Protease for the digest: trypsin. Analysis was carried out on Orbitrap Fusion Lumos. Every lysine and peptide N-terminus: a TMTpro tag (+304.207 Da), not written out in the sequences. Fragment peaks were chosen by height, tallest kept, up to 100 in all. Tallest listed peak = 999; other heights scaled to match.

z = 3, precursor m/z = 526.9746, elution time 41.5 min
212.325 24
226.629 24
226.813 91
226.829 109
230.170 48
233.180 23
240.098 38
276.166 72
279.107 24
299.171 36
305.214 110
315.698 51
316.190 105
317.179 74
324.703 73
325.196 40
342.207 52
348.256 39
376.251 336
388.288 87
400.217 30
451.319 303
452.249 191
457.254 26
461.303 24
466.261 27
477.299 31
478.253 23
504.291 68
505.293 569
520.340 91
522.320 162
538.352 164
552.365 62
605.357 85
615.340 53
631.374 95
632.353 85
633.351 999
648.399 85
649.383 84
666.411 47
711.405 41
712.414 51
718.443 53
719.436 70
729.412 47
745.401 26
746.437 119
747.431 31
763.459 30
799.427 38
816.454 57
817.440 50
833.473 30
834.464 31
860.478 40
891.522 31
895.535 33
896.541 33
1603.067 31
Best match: no peptide assigned
Neutral mass: 1577.902 Da